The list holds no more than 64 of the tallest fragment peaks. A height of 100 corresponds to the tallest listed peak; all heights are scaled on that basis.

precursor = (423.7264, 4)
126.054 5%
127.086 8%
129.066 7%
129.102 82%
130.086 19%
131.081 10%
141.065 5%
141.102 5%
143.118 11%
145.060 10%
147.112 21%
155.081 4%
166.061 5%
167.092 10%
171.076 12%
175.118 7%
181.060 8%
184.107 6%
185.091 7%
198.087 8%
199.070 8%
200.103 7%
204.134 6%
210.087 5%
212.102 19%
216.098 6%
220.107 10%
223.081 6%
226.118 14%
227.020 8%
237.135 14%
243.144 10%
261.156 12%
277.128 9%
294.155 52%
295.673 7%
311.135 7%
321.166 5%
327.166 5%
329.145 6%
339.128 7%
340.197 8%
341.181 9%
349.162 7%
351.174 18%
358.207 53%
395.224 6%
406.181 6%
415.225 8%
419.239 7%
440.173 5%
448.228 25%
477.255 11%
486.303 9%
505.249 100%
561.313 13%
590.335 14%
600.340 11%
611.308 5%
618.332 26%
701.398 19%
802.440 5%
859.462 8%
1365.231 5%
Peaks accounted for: int(GP-CO) at 127.086; a1 at 129.102; y1-NH3 at 130.086; y2^2 at 131.081; int(SG) at 145.060; y1 at 147.112; int(GP) at 155.081; int(PN-CO) at 184.107; int(QS-H2O) at 198.087; int(PN) at 212.102; int(QS) at 216.098; y2-H2O at 243.144; y2 at 261.156; b2 at 294.155; y3-H2O at 340.197; y3-NH3 at 341.181; int(HGPG) at 349.162; b3 at 351.174; y3 at 358.207; b4 at 448.228; a5 at 477.255; y4 at 486.303; b5 at 505.249; a6 at 590.335; y5 at 600.340; b6 at 618.332; y6 at 701.398; y7 at 802.440; y8 at 859.462
Peptide call: (+57.02)-VHGPGIQSGTTNKPNK
Estimated probability: 60%
Could also be: VH(+57.02)GPGIQSGTTNKPNK (prob. 10%); anything else (prob. 30%)
The doubt is over which residue is modified.
Measured neutral mass: 1690.876 Da

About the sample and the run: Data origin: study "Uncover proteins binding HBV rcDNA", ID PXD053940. The sample was sourced from Homo sapiens. Digestion enzyme: trypsin. Measured on Orbitrap Exploris 480 (HCD).